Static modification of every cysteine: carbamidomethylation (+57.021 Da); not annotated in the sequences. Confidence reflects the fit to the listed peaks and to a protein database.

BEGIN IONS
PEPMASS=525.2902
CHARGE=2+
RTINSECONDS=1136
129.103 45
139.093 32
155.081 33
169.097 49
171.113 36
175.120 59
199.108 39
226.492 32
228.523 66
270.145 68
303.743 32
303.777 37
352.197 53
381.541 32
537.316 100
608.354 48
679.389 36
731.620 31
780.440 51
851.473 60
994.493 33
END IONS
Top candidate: TPATAAPAPPR
Match confidence: near certain, 99%
Modified residues: none
Elemental formula: C46H76N14O14
Monoisotopic mass: 1048.5665 Da
Precursor mass error: -0.7 ppm
Explained intensity: 62%
From protein: Synapsin (Syn, Q24546)
Species: Drosophila melanogaster
Observed mass: 1048.566 Da
Order taken from the database: T1-P2, P7-P10
Fragment ions:
169.097 int(PA)
171.113 a2
175.120 y1
199.108 b2
270.145 b3
352.197 y3-17
537.316 y5
608.354 y6
679.389 y7
780.440 y8
851.473 y9

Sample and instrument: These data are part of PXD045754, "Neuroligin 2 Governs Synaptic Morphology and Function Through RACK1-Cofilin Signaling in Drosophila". Organism(s): Drosophila melanogaster. Pull-down of protein complexes from Drosophila adult head lysates with GFP-Trap agarose or GST antibody plus Protein A/G agarose; trypsin digestion; LC-MS/MS on Q Exactive; searched against UniProt Drosophila proteins. Sample conditions: extract: affinity pull-down. Digestion of the proteins employed trypsin. Spectra were recorded on Q Exactive using HCD fragmentation.